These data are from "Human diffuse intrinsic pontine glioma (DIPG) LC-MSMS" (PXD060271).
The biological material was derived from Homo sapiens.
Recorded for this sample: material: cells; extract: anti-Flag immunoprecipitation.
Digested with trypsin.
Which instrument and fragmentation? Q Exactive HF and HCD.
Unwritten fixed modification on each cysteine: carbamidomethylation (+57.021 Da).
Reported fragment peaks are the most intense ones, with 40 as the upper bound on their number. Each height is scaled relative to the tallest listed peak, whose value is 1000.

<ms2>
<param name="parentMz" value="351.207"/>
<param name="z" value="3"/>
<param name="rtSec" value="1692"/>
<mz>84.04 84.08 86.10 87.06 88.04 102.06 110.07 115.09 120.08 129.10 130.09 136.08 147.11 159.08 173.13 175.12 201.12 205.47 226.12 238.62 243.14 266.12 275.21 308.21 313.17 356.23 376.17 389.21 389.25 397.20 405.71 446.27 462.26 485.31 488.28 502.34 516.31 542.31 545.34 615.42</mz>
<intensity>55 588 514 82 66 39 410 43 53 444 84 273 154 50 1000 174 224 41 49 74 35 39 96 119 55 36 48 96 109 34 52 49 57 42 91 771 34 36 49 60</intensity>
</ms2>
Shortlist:
#1 KLANHVVDR (confidence 99%)
Modifications: none
Molecular formula: C45H78N16O13
Theoretical neutral mass: 1050.5934 Da
Cleavages seen: 6 of 8
From protein: Mediator of RNA polymerase II transcription subunit 13 (MED13, Q9UHV7)
Residues: 370-378
Protein's organism: Homo sapiens
Residues the ladder does not order: A3-N4, V7-D8
Fragment ions: 84.08: K-NH3 immonium, 86.10: L/I immonium, 87.06: N immonium, 88.04: D immonium, 110.07: H immonium, 175.12: y1, 313.17: y5++, 389.21: y3, 397.20: y7-NH3++, 405.71: y7++, 462.26: y8++, 488.28: y4